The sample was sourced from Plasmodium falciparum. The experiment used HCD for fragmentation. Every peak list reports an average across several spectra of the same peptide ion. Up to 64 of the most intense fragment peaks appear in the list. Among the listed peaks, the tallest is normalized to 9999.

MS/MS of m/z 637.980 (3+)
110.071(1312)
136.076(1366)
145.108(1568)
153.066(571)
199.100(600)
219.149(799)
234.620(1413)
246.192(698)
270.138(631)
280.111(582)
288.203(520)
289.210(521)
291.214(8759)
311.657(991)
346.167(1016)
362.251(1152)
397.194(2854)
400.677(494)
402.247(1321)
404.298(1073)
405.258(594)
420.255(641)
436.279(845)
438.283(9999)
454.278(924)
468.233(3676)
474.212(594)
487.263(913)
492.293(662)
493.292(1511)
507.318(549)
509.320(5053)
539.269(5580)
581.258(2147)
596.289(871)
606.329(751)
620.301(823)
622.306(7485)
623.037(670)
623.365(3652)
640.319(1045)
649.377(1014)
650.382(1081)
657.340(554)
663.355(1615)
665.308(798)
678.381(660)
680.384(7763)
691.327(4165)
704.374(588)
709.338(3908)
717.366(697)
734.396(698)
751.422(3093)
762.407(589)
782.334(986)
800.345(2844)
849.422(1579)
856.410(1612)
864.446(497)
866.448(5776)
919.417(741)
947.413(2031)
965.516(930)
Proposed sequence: [iTRAQ4plex]-HDAATC[Carbamidomethyl]FVDAGNAFK[iTRAQ4plex]
Certainty: firm, 99%
PTMs: an iTRAQ 4-plex tag on the N-terminus, carbamidomethylation on C6 and an iTRAQ 4-plex tag on K15; Chemical formula: C78[13C]6H126N22[15N]2O25S; Theoretical neutral mass: 1910.9189 Da; Backbone bonds with an ion: 13 of 14; Residues the ladder does not order: H1-D2
Peak assignments: {"y2": 438.283, "y1": 291.214, "y5": 680.384, "b5-H2O": 622.306, "y7": 866.448, "b4": 539.269, "y3": 509.320, "b3": 468.233, "y4": 623.365, "y6": 751.422, "b2": 397.194, "b6": 800.345, "b9++": 581.258, "b7": 947.413, "y5-NH3": 663.355, "y7-NH3": 849.422, "cleaved tag": 145.108, "b3++": 234.620, "H immonium": 110.071, "b5": 640.319, "b5-H2O++": 311.657, "b6-H2O": 782.334, "y8": 965.516, "a7": 919.417, "y6-NH3": 734.396, "y3-NH3": 492.293, "b4++": 270.138, "b2++": 199.100, "b7++": 474.212, "b6++": 400.677}